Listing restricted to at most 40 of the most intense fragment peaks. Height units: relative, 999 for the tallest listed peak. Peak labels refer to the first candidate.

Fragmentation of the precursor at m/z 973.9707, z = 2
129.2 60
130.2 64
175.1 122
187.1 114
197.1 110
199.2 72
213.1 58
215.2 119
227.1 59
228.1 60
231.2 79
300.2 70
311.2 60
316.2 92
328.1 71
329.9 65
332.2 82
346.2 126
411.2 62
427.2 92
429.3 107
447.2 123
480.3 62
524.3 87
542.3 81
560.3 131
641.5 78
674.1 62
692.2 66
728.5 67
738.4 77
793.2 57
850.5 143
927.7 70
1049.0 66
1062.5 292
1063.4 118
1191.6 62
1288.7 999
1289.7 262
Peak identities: 1288.7 [y11], 1062.5 [y9], 1289.7 [y11 M+1], 850.5 [y7], 560.3 [b5], 175.1 [y1], 215.2 [b2], 1063.4 [y9 M+1], 187.1 [a2], 197.1 [b2-H2O], 316.2 [a3], 427.2 [b4-H2O], 542.3 [b5-H2O], 641.5 [b6-H2O], 738.4 [b7-H2O], 728.5 [a7], 1191.6 [y10]
Candidate peptides:
* LTETDVPEPDEGYVQVR (strong, 90%)
Modifications: none
Chemical formula: C84H131N21O32
Calculated mass: 1945.9269 Da
Mass error: -0.0 ppm
Cleavages seen: 7 of 16
Source protein: Polyketide synthase (pks, Q3L885)

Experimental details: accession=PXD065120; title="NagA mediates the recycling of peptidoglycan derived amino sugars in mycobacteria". The biological material was derived from Mycolicibacterium smegmatis. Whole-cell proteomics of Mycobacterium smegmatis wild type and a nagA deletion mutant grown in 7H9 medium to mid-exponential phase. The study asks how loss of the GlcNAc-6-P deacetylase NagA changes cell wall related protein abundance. Recorded for this sample: material: whole cells; medium: Middlebrook 7H9; time: mid-exponential phase (OD600 0.8); genotype: wild type. Digestion protease: trypsin. The mass spectrometer used for acquisition was Orbitrap Fusion. MS2 resolution: low (0.5 m/z tolerance).